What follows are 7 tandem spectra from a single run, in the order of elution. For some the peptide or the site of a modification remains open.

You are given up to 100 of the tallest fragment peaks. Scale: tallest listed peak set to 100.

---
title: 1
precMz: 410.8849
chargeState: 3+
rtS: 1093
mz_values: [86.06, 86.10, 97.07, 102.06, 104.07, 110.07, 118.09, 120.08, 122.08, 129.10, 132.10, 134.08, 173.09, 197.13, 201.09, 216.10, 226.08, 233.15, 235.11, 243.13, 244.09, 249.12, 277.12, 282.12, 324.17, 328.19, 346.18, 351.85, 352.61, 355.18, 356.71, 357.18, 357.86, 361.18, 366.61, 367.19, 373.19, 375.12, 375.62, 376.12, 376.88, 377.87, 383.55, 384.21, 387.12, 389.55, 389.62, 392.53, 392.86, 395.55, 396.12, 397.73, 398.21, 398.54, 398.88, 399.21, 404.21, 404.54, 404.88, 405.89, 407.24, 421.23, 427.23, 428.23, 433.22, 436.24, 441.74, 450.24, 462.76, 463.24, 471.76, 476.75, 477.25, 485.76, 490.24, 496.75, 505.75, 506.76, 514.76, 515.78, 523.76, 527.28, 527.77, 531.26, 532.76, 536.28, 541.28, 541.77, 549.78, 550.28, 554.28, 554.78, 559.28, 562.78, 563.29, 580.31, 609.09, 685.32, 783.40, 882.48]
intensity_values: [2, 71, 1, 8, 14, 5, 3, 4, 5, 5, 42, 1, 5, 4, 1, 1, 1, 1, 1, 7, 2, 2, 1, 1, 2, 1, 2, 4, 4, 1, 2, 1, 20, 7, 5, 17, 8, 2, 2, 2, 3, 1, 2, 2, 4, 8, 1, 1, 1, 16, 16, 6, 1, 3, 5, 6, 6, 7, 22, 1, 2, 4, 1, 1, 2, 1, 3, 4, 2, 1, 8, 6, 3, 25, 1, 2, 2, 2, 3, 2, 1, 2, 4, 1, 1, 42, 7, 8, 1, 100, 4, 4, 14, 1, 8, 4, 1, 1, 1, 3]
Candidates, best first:
* AERAKREEEL 0.98
Modifications: none
Source protein: Eukaryotic translation initiation factor 3 subunit A (EIF3A, Q14152)
Fragment matches:
mz,ion
132.10,y1 +L
515.78,y8++
580.31,y9++ +E
201.09,b2 +AE
357.18,b3 +R
428.23,b4 +A
356.71,b6++ +KR
421.23,b7++ +E
485.76,b8++ +E
550.28,b9++ +E
243.13,y2-H2O
476.75,b8-H2O++
477.25,b8-NH3++
541.28,b9-H2O++
541.77,b9-NH3++
173.09,a2
404.88,precursor-H2O+++
86.10,imm L/I
102.06,imm E

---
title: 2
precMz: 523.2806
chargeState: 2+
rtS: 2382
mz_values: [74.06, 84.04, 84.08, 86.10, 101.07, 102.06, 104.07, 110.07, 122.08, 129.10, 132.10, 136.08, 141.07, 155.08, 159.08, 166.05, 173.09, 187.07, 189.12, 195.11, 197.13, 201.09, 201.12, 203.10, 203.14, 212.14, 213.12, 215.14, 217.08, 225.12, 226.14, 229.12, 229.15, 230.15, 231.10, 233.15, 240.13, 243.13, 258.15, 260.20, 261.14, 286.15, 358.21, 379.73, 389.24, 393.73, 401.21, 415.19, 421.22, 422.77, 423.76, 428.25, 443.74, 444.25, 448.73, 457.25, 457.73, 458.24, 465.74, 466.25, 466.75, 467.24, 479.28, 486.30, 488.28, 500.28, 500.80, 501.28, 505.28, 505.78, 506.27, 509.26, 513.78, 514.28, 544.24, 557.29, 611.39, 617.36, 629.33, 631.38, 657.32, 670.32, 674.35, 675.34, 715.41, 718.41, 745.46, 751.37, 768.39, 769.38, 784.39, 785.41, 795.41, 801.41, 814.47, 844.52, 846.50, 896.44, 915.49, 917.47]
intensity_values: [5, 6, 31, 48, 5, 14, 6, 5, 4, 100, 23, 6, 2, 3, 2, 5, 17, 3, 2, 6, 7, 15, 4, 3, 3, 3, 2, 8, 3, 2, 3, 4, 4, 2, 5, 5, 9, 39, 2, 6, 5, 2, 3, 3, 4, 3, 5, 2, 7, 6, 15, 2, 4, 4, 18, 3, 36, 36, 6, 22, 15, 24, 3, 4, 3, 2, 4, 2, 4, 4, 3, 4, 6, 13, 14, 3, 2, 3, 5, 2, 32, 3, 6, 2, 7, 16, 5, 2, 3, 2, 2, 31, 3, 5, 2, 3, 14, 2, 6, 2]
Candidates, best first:
* KELEEREI 0.95
Modifications: none
Source protein: Cell division cycle 5-like protein (CDC5L, Q99459)
Fragment matches:
mz,ion
132.10,y1 +I
261.14,y2 +E
675.34,y5 +EER
917.47,y7 +EL
258.15,b2 +KE
500.28,b4 +LE
629.33,b5 +E
785.41,b6 +R
457.73,b7++ +E
243.13,y2-H2O
657.32,y5-H2O
240.13,b2-H2O
768.39,b6-NH3
896.44,b7-H2O
448.73,b7-H2O++
230.15,a2
514.28,precursor-H2O++
415.19,internal EER
544.24,internal EERE
84.04,imm E-H2O
84.08,imm K-NH3
86.10,imm L/I
102.06,imm E
458.24,b7++ iso1

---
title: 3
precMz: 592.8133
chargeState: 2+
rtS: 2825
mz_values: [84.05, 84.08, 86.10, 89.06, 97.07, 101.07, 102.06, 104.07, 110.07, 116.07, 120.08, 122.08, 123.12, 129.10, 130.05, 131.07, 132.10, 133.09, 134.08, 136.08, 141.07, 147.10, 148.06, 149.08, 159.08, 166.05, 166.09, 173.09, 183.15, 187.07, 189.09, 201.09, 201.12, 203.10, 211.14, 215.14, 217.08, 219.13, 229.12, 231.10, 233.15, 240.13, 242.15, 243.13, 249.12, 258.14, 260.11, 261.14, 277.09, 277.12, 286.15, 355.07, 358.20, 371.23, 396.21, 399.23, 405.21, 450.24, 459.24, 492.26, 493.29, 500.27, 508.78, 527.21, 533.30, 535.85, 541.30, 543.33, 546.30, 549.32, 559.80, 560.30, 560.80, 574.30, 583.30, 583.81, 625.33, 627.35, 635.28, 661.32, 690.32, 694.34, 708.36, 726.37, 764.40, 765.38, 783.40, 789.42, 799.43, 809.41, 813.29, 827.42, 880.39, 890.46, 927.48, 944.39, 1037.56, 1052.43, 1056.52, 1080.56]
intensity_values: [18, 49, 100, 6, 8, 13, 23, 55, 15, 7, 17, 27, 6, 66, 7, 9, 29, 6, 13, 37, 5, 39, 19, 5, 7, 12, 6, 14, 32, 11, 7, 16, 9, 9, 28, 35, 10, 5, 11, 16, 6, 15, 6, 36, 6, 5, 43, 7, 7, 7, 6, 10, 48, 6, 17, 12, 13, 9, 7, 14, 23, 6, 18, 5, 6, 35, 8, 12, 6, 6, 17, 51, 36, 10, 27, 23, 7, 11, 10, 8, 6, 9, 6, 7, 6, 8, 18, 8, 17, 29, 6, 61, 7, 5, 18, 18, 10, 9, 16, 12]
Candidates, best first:
* REIPETTPIE 0.98
Modifications: none
Source protein: La-related protein 4 (LARP4, Q71RC2)
Fragment matches:
mz,ion
148.06,y1 +E
261.14,y2 +I
358.20,y3 +P
459.24,y4 +T
286.15,b2 +RE
399.23,b3 +I
625.33,b5 +PE
726.37,b6 +T
827.42,b7 +T
1037.56,b9 +PI
130.05,y1-H2O
243.13,y2-H2O
809.41,b7-H2O
405.21,b7-H2O++
799.43,a7
583.81,precursor-H2O++
84.05,imm E-H2O
86.10,imm L/I
102.06,imm E

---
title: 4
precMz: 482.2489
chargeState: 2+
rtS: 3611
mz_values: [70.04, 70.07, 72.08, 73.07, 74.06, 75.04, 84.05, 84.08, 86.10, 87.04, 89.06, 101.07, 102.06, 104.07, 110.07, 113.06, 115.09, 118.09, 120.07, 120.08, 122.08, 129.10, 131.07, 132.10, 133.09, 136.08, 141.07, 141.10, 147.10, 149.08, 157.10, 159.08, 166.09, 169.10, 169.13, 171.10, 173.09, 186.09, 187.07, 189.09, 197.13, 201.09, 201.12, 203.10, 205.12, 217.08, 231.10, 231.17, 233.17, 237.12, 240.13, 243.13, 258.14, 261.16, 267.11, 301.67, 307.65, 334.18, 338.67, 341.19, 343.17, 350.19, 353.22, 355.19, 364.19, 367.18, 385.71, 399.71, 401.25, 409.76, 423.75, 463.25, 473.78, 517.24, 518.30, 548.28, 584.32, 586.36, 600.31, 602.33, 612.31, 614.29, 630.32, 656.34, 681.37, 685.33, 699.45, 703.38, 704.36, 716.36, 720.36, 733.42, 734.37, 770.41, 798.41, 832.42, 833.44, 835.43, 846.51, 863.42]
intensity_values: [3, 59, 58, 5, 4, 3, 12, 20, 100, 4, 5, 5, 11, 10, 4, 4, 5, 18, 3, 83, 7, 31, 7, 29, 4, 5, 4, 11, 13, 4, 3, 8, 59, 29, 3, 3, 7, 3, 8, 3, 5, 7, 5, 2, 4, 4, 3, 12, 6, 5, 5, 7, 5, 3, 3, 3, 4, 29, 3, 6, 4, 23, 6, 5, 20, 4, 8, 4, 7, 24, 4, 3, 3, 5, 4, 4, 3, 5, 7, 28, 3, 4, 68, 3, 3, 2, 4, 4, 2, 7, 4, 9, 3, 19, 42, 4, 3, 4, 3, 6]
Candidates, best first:
* GERSSLPAF 0.90
Modifications: none
Source protein: Hematopoietic cell signal transducer (HCST, Q9UBK5)
Fragment matches:
mz,ion
166.09,y1 +F
237.12,y2 +A
334.18,y3 +P
187.07,b2 +GE
517.24,b5 +RSS
630.32,b6 +L
364.19,b7++ +P
798.41,b8 +A
399.71,b8++
612.31,b6-H2O
355.19,b7-H2O++
159.08,a2
602.33,a6
770.41,a8
141.10,internal PA-CO
169.10,internal PA
201.12,internal SL
70.07,imm P
84.05,imm E-H2O
86.10,imm L/I
102.06,imm E
120.08,imm F

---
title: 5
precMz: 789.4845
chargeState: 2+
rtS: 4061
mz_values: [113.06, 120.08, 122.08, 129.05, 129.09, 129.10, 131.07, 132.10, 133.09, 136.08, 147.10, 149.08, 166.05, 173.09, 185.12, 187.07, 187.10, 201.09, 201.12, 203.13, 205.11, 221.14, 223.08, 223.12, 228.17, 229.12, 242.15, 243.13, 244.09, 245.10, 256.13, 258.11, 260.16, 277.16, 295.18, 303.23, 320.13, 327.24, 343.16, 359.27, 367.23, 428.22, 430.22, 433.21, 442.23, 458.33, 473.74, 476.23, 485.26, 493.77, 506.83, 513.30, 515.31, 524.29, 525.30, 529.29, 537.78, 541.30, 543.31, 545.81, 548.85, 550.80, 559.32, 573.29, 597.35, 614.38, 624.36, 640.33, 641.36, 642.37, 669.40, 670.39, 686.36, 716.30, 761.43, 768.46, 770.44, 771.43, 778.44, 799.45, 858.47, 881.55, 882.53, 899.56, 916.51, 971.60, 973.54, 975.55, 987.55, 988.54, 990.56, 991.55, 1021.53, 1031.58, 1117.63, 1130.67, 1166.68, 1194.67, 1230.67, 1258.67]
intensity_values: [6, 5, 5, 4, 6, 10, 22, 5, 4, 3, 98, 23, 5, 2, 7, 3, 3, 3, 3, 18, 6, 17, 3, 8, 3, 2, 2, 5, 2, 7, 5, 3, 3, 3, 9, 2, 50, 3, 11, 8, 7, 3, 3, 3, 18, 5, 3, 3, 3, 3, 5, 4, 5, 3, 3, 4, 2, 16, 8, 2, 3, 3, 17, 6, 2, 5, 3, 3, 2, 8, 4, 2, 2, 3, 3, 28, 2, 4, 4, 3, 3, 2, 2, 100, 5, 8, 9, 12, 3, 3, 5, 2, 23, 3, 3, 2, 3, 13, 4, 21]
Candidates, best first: unassigned

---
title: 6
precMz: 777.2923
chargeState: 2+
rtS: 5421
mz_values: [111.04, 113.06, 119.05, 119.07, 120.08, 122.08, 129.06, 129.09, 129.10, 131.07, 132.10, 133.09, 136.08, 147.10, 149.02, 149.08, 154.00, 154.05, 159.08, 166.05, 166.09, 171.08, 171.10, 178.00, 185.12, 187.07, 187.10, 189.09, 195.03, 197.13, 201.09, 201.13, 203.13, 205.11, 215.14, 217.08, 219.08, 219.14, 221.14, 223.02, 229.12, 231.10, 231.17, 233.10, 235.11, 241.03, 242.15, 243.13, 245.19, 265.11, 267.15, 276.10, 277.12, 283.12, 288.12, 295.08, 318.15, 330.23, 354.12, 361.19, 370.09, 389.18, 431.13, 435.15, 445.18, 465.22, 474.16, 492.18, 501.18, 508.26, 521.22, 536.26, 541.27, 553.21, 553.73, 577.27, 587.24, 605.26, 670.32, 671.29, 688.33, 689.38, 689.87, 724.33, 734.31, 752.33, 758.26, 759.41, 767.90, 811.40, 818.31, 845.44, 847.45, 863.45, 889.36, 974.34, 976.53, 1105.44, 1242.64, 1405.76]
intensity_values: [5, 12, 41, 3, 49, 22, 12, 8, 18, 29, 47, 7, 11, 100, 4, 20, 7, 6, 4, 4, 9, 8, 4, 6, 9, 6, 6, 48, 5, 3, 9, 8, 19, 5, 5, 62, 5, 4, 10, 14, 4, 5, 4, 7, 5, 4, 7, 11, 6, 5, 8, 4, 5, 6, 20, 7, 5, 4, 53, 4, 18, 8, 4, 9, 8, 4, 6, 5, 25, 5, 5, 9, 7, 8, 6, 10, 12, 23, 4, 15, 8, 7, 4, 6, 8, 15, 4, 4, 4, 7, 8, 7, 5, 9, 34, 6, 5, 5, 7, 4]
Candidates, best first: unassigned

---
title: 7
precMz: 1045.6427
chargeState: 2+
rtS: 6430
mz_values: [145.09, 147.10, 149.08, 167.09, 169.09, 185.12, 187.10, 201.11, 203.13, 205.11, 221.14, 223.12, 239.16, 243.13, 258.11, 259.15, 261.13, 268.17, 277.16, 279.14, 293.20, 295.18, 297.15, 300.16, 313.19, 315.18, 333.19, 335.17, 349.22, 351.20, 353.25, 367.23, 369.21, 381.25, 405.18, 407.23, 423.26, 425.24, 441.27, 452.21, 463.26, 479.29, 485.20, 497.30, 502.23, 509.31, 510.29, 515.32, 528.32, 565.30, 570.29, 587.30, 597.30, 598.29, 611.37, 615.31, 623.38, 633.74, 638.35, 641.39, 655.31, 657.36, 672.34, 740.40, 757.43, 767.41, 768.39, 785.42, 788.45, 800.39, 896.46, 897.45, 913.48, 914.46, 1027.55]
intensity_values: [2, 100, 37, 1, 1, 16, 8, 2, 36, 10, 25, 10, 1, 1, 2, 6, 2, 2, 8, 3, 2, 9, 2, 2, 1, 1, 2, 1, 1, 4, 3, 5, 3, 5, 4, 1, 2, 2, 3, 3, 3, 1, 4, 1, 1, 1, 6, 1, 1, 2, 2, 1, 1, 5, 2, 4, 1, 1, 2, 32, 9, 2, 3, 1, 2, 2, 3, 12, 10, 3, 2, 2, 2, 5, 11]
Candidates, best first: no reliable match

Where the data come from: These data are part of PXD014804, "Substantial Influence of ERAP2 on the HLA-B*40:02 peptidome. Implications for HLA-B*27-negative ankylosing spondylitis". The specimen is from Homo sapiens. Sample details: strain: HMy2.C1R transfected with HLA-B*40:02; material: B lymphoblastoid cells; extract: HLA class I-bound peptides (W6/32 immunoaffinity, acid elution). Protease: none. Fragment spectra were generated by HCD and measured on Q Exactive.